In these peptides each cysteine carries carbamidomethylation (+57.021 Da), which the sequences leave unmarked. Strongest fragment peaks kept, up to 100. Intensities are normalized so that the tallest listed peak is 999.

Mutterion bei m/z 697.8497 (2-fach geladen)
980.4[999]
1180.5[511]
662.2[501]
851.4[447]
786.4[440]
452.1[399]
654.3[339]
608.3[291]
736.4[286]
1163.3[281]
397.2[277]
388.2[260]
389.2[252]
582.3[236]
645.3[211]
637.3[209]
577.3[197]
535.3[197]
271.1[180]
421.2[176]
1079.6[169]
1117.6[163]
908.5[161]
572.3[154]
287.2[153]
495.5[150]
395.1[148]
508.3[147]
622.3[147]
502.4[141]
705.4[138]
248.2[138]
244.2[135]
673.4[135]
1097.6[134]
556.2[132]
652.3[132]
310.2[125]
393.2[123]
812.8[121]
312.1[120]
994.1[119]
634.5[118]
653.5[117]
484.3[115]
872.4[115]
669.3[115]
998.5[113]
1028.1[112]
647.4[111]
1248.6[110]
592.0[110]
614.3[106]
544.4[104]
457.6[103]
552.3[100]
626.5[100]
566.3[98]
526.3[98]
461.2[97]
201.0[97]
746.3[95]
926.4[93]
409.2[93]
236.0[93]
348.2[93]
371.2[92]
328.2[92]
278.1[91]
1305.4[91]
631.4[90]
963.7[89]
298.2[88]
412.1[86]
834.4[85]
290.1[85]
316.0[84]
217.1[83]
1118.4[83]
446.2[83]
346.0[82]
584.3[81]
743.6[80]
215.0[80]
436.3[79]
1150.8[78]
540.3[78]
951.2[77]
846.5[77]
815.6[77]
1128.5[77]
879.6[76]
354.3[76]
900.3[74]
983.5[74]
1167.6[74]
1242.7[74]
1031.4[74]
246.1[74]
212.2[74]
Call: TLTVEDNGIGM(ox)TK (99%)
Mods: oxidation on M11 | Chemical formula: C57H99N15O23S | Measured neutral mass: 1393.685 Da | Residues the ladder does not order: G8-I9
Ions assigned:
* 215.0 = b2
* 248.2 = y2
* 298.2 = b3-H2O
* 316.0 = b3
* 395.1 = y3
* 397.2 = b4-H2O
* 452.1 = y4
* 526.3 = b5-H2O
* 540.3 = y10^2+
* 544.4 = b5
* 622.3 = y6
* 647.4 = y12^2+
* 736.4 = y7
* 851.4 = y8
* 926.4 = b9-NH3
* 980.4 = y9
* 983.5 = b10-NH3
* 1079.6 = y10
* 1180.5 = y11
* 1248.6 = b12

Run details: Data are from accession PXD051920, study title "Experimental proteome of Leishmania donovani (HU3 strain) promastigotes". Sample origin: Leishmania donovani. The sample: strain: HU3; material: promastigote cells; time: mid-logarithmic growth phase; medium: RPMI with 10% fetal bovine serum and hemin. The sample was digested using trypsin. Spectra were acquired on LTQ Orbitrap Velos. Fragment masses are of low resolution, good to about 0.5 m/z.